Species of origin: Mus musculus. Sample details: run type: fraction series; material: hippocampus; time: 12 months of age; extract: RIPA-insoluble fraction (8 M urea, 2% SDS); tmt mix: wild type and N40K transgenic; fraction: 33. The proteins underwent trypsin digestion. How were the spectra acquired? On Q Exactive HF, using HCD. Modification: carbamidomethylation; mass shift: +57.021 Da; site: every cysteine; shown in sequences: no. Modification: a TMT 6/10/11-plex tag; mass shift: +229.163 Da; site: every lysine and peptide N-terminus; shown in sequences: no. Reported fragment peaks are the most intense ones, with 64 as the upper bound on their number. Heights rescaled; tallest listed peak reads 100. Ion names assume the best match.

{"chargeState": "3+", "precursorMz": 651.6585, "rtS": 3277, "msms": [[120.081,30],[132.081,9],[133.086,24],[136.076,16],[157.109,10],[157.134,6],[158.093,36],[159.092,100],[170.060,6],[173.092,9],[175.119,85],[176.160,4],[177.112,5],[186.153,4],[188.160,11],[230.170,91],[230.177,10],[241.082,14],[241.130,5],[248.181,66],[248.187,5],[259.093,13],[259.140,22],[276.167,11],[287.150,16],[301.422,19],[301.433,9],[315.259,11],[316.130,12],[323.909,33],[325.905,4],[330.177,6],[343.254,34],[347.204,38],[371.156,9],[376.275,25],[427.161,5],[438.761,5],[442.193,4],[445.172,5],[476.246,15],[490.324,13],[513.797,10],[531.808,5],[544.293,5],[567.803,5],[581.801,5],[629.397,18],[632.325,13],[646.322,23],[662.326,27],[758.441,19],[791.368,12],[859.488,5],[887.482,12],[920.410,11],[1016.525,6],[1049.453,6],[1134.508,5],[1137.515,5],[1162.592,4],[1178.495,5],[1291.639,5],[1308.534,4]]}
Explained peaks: {"Imm-F": 120.081, "y1-H2O": 157.109, "y1-NH3": 158.093, "Imm-W": 159.092, "int AT": 173.092, "y1": 175.119, "cleaved tag": 230.170, "int EE-H2O": 241.082, "int EE": 259.093, "y2-NH3": 259.140, "y2": 276.167, "a1": 315.259, "int EW": 316.130, "y3-NH3": 330.177, "b1": 343.254, "y3": 347.204, "int EEW-H2O": 427.161, "int EEW": 445.172, "y4": 476.246, "b2": 490.324, "b7++": 581.801, "b3-NH3": 629.397, "b8++": 646.322, "y5": 662.326, "b4-NH3": 758.441, "y6": 791.368, "b5-NH3": 887.482, "y7": 920.410, "b6-NH3": 1016.525, "y8": 1049.453, "b7": 1162.592, "y9": 1178.495, "b8": 1291.639}
First choice: LFREEEEEWEATR
Confidence: 0.99
Modifications: only the fixed ones
Molecular formula: C83[13C]4H130N21[15N]O29
Calculated monoisotopic mass: 1951.9479 Da
Bonds covered: 11 of 12
Protein's organism: Mus musculus
Observed mass: 1951.954 Da
Stretches of unproven order: R3-E4